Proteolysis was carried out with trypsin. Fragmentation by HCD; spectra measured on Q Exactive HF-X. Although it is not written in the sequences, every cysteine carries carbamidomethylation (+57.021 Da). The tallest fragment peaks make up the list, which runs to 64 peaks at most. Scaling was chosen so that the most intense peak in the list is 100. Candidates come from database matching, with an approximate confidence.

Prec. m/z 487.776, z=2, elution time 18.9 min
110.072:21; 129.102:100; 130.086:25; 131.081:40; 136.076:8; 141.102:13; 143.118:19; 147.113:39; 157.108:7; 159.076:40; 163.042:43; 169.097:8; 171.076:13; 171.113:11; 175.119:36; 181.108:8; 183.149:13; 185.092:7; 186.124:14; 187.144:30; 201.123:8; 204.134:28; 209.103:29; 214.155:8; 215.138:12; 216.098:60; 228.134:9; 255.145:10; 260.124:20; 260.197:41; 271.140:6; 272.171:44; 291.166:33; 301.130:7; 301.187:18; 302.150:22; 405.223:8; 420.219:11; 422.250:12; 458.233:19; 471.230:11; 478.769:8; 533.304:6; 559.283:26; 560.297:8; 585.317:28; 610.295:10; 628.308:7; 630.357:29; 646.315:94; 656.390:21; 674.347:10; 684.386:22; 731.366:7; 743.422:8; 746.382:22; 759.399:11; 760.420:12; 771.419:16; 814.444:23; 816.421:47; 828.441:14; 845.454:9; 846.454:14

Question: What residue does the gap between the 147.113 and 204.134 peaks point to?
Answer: Delta = 57.021; match: glycine (G) (residue mass 57.021).

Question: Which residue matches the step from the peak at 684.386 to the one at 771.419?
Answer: gap=87.033; residue=serine (S); residue mass=87.032

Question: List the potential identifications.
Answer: RVPTMVSGK (very strong, 99%)

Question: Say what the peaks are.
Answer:
y(1)-H2O 129.102
y(1)-NH3 130.086
y(1) 147.113
y(2)-H2O 186.124
y(2) 204.134
y(3) 291.166
prec-H2O 2+ 478.769
b(5) 585.317
a(6) 656.390
b(6) 684.386
a(7) 743.422
b(7) 771.419
b(8) 828.441
Probably co-isolated: SAGLSTGEPR, charge 2, m/z 487.75; its peaks: b(2) 159.076, y(1) 175.119, b(3) 216.098, y(2) 272.171, y(4) 458.233, y(5) 559.283, y(6) 646.315, y(7) 759.399, y(8) 816.421